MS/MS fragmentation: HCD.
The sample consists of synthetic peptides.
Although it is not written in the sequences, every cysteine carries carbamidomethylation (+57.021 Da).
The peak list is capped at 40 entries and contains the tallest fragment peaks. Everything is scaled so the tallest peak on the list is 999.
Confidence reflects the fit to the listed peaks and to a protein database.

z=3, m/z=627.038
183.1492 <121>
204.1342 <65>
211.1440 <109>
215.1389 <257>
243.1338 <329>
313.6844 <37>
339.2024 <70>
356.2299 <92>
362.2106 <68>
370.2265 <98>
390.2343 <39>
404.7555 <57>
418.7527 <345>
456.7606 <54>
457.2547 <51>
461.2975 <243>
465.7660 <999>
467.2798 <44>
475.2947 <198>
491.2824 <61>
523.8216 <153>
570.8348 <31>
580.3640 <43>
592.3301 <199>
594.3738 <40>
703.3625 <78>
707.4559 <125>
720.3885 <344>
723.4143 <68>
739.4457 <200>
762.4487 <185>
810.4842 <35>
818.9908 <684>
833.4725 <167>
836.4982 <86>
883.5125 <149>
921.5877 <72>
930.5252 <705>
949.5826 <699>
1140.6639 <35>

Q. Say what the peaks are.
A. y2 +GK 204.1342, y4 +SV 390.2343, y5 +T 491.2824, y6 +T 592.3301, y7 +Q 720.3885, y8 +L 833.4725, y9 +P 930.5252, y9++ 465.7660, y11 +PL 1140.6639, y11++ 570.8348, y14++ +NRL 762.4487, y15++ +I 818.9908, y16++ +E 883.5125, b2 +LE 243.1338, b5++ +INR 313.6844, b6 +L 739.4457, b6++ 370.2265, b7 +P 836.4982, b7++ 418.7527, b8 +L 949.5826, b8++ 475.2947, b9++ +P 523.8216, b10++ +L 580.3640, y7-NH3 703.3625, y9-H2O++ 456.7606, y9-NH3++ 457.2547, y15-NH3++ 810.4842, a2 215.1389, a8 921.5877, int LP-CO 183.1492, int LP 211.1440, int PLQ 339.2024

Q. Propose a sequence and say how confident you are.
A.
#1 LEINRLPLPLQTTSVGK 99%

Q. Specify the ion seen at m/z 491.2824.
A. The peak at m/z 491.2824 is y5: the last 5 residues (TSVGK), charge 1+.